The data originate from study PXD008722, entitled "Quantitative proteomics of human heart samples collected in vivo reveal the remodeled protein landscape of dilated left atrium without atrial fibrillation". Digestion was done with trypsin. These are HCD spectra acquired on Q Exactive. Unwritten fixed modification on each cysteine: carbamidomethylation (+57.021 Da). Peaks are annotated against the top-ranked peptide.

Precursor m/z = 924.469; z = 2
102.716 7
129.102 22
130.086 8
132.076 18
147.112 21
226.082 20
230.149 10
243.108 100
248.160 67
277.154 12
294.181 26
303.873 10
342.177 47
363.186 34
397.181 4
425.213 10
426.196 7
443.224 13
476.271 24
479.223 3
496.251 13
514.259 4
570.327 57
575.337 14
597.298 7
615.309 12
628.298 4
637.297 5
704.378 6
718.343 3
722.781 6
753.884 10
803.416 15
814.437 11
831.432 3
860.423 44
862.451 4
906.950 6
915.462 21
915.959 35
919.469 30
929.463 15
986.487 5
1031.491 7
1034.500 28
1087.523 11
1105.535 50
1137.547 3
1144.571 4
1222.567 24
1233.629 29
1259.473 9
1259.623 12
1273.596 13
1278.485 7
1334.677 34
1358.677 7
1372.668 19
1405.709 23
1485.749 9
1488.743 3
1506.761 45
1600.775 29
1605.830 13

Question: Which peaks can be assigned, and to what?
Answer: [(129.102, "y1-H2O+"), (130.086, "y1-NH3+"), (147.112, "y1+"), (226.082, "b2-NH3+"), (230.149, "y2-H2O+"), (243.108, "b2+"), (248.160, "y2+"), (342.177, "b3+"), (363.186, "y3+"), (425.213, "b4-H2O+"), (426.196, "b4-NH3+"), (443.224, "b4+"), (476.271, "y4+"), (496.251, "b5-H2O+"), (514.259, "b5+"), (575.337, "y5+"), (597.298, "b6-H2O+"), (615.309, "b6+"), (628.298, "b13-H2O++"), (637.297, "b13++"), (704.378, "y6+"), (753.884, "y15++"), (803.416, "y16++"), (814.437, "b8+"), (862.451, "y8+"), (915.462, "prec-H2O++"), (915.959, "prec-NH3++"), (919.469, "y9+"), (929.463, "b9+"), (986.487, "b10+"), (1034.500, "y10+"), (1087.523, "y11-H2O+"), (1105.535, "y11+"), (1233.629, "y12+"), (1273.596, "b13+"), (1334.677, "y13+"), (1372.668, "b14+"), (1405.709, "y14+"), (1485.749, "b15+"), (1488.743, "y15-H2O+"), (1506.761, "y15+"), (1600.775, "b16+"), (1605.830, "y16+")]

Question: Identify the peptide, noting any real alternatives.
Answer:
* NQVTATKADGGTQ[Deamidated]VIDTK | 0.99

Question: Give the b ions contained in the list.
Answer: b2, b3, b4, b5, b6, b8, b9, b10, b13, b14, b15 and b16.

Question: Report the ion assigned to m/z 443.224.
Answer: What appears at m/z 443.224 is b4+, namely the first 4 residues (NQVT), charge 1+.

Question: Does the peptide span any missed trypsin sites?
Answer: The chain stayed uncut after K7, which makes 1.

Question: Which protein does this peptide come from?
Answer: Dihydrolipoyl dehydrogenase, mitochondrial (DLD, P09622), residues 160 to 177.